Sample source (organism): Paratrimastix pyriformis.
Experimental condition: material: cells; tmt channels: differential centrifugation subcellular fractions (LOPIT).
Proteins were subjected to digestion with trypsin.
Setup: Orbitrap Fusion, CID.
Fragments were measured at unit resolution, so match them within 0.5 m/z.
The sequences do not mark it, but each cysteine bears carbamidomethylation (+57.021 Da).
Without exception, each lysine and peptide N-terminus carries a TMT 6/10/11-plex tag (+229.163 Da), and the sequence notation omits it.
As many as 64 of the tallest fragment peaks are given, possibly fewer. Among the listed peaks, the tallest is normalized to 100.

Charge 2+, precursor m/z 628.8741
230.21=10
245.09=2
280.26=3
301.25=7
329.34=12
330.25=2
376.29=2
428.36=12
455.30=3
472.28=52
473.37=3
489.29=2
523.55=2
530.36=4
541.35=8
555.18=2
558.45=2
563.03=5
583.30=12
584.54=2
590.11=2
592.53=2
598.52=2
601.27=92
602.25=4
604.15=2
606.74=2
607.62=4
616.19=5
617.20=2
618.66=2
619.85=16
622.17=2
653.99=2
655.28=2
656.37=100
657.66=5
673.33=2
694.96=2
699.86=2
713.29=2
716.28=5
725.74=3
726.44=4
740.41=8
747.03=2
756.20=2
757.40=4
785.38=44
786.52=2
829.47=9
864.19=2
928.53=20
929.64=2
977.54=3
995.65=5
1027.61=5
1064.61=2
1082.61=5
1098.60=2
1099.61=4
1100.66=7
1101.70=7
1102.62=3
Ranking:
  VVLDEPLSR [near certain, 99%]
PTMs: only the fixed ones
Error: -0.2 ppm
Intensity explained: 75%
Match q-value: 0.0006
From protein: Neopullulanase 2 (PAPYR_9306, A0ABQ8UE99)
Neutral mass: 1255.734 Da
Order not shown by the fragments: P6-L7
Annotated peaks:
230.21=10 "?"
245.09=2 "?"
280.26=3 "?"
301.25=7 "?"
329.34=12 "b1"
330.25=2 "?"
376.29=2 "?"
428.36=12 "b2"
455.30=3 "y4-NH3"
472.28=52 "y4"
473.37=3 "y4+i"
489.29=2 "?"
523.55=2 "?"
530.36=4 "?"
541.35=8 "b3"
555.18=2 "?"
558.45=2 "?"
563.03=5 "?"
583.30=12 "y5-H2O"
584.54=2 "?"
590.11=2 "?"
592.53=2 "?"
598.52=2 "?"
601.27=92 "y5"
602.25=4 "y5+i"
604.15=2 "?"
606.74=2 "?"
607.62=4 "?"
616.19=5 "?"
617.20=2 "?"
618.66=2 "?"
619.85=16 "prec-H2O^2"
622.17=2 "?"
653.99=2 "?"
655.28=2 "?"
656.37=100 "b4"
657.66=5 "?"
673.33=2 "?"
694.96=2 "?"
699.86=2 "?"
713.29=2 "?"
716.28=5 "y6"
725.74=3 "?"
726.44=4 "?"
740.41=8 "?"
747.03=2 "?"
756.20=2 "?"
757.40=4 "?"
785.38=44 "b5"
786.52=2 "b5+i"
829.47=9 "y7"
864.19=2 "?"
928.53=20 "y8"
929.64=2 "y8+i"
977.54=3 "b7-H2O"
995.65=5 "b7"
1027.61=5 "?"
1064.61=2 "b8-H2O"
1082.61=5 "b8"
1098.60=2 "?"
1099.61=4 "?"
1100.66=7 "?"
1101.70=7 "?"
1102.62=3 "?"